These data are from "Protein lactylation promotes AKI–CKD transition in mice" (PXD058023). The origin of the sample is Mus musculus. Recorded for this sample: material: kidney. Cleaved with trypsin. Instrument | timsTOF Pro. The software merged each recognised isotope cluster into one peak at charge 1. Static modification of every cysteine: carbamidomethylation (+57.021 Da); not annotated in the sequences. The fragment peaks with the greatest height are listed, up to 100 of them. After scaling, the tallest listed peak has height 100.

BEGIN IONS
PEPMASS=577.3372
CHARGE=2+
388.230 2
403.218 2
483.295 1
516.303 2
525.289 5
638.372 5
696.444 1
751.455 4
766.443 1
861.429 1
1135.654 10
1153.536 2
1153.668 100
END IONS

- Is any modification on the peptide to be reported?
  Reportable modification: yes; hydroxyisobutyrylation on K3.

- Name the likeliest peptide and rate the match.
  STK(hib)LIHGGVR - 0.90

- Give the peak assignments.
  [(388.23, "y(4)"), (525.29, "y(5) +H"), (638.37, "y(6) +I"), (751.46, "y(7) +L"), (483.30, "y(8)^2 +K(hib)"), (403.22, "b(3) +STK(hib)"), (516.30, "b(4) +L"), (766.44, "b(6) +IH"), (1153.67, "parent")]

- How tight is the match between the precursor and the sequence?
  Theoretical m/z = 577.3380, thus error = -1.4 ppm.